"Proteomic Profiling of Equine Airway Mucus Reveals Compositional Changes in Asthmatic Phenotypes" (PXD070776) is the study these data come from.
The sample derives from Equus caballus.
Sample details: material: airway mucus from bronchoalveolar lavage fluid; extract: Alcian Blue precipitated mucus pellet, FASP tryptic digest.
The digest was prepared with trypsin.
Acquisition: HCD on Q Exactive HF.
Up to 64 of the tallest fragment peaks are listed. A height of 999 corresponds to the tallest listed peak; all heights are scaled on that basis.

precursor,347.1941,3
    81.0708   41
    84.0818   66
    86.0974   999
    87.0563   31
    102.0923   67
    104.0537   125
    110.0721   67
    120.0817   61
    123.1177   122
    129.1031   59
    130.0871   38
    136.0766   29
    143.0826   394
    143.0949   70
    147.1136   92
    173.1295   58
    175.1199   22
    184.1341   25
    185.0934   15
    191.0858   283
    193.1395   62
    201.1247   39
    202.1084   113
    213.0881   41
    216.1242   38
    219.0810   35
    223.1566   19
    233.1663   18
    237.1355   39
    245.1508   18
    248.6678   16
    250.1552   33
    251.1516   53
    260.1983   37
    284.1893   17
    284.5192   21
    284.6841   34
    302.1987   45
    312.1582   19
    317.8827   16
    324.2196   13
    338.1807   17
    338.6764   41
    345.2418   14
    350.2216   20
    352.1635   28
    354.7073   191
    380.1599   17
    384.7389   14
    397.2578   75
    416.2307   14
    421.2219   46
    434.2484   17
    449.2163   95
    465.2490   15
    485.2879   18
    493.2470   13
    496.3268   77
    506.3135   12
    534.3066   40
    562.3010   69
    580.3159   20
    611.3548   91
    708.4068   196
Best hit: ISMPDVHLK
Reliability: firm
Modifications: none | Calculated monoisotopic mass: 1038.5532 Da | Matched intensity: 65% | Bonds covered: 7 of 8 | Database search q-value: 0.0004 | Source protein: AHNAK nucleoprotein (AHNAK, A0A3Q2HJF2) | Position in protein: 1855-1863 | Organism: Equus caballus
Ions assigned:
- 86.0974: Imm-L/I
- 191.0858: SM-CO internal
- 708.4068: y6
- 354.7073: y6 2+
- 104.0537: Imm-M
- 449.2163: PDVH internal
- 147.1136: y1
- 611.3548: y5
- 496.3268: y4
- 397.2578: y3
- 562.3010: PDVHL internal
- 110.0721: Imm-H
- 84.0818: Imm-K-NH3
- 129.1031: y1-H2O
- 173.1295: a2
- 251.1516: HL internal
- 213.0881: PD internal
- 201.1247: b2
- 237.1355: VH internal
- 130.0871: y1-NH3
- 260.1983: y2
- 219.0810: SM internal
- 352.1635: DVH internal
- 350.2216: VHL internal
- 223.1566: HL-CO internal
- 312.1582: PDV internal
- 248.6678: y4 2+
- 465.2490: DVHL internal
- 185.0934: PD-CO internal